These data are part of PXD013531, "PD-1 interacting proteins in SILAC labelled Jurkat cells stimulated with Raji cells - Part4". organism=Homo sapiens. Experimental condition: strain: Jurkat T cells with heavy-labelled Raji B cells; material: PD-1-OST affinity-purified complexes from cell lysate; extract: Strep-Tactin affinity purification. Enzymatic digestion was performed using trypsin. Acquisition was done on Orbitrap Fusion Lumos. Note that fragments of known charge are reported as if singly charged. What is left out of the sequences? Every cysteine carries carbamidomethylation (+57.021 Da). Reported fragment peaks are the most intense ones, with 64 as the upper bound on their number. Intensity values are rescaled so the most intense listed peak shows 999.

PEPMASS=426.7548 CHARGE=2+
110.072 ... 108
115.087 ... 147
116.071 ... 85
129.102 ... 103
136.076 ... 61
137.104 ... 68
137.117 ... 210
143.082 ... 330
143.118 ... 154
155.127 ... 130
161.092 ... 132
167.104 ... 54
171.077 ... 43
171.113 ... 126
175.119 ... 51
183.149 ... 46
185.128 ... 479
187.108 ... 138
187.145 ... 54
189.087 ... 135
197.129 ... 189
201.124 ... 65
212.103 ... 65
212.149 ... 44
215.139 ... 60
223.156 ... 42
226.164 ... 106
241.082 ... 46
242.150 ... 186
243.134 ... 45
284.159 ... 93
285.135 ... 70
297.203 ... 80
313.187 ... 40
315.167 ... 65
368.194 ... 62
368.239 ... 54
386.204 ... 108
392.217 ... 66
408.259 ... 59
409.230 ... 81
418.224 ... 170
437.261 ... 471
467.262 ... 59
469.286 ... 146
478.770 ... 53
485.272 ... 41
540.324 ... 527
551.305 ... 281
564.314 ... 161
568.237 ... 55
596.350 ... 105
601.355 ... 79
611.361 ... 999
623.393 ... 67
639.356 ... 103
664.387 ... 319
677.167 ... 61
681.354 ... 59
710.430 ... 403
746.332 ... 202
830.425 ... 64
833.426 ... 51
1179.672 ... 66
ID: AAVAATAAAK[Label:13C(6)15N(2)]
Confidence in the match: very high, 99%
Lower-ranked matches: n/a
Modified residues: a heavy SILAC label on K10 | Elemental formula: C30[13C]6H65N9[15N]2O12 | Precursor error: -0.7 ppm | Matched intensity: 40% | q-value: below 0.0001 | Protein: Very-long-chain (3R)-3-hydroxyacyl-CoA dehydratase 2 (HACD2, Q6Y1H2) | Location: 2-11 | Protein's organism: Homo sapiens | Neutral mass: 851.495 Da
Assignments:
110.072 ... 108 (n/a)
115.087 ... 147 (a2)
116.071 ... 85 (n/a)
129.102 ... 103 (n/a)
136.076 ... 61 (n/a)
137.104 ... 68 (n/a)
137.117 ... 210 (y1-H2O)
143.082 ... 330 (b2)
143.118 ... 154 (n/a)
155.127 ... 130 (y1)
161.092 ... 132 (n/a)
167.104 ... 54 (n/a)
171.077 ... 43 (n/a)
171.113 ... 126 (n/a)
175.119 ... 51 (n/a)
183.149 ... 46 (n/a)
185.128 ... 479 (n/a)
187.108 ... 138 (n/a)
187.145 ... 54 (n/a)
189.087 ... 135 (n/a)
197.129 ... 189 (n/a)
201.124 ... 65 (n/a)
212.103 ... 65 (n/a)
212.149 ... 44 (n/a)
215.139 ... 60 (n/a)
223.156 ... 42 (n/a)
226.164 ... 106 (y2)
241.082 ... 46 (n/a)
242.150 ... 186 (b3)
243.134 ... 45 (n/a)
284.159 ... 93 (n/a)
285.135 ... 70 (n/a)
297.203 ... 80 (y3)
313.187 ... 40 (b4)
315.167 ... 65 (internal AATA)
368.194 ... 62 (n/a)
368.239 ... 54 (y4)
386.204 ... 108 (n/a)
392.217 ... 66 (n/a)
408.259 ... 59 (n/a)
409.230 ... 81 (n/a)
418.224 ... 170 (n/a)
437.261 ... 471 (n/a)
467.262 ... 59 (b6-H2O)
469.286 ... 146 (y5)
478.770 ... 53 (n/a)
485.272 ... 41 (b6)
540.324 ... 527 (y6)
551.305 ... 281 (n/a)
564.314 ... 161 (n/a)
568.237 ... 55 (n/a)
596.350 ... 105 (n/a)
601.355 ... 79 (n/a)
611.361 ... 999 (y7)
623.393 ... 67 (n/a)
639.356 ... 103 (n/a)
664.387 ... 319 (n/a)
677.167 ... 61 (n/a)
681.354 ... 59 (n/a)
710.430 ... 403 (y8)
746.332 ... 202 (n/a)
830.425 ... 64 (n/a)
833.426 ... 51 (n/a)
1179.672 ... 66 (n/a)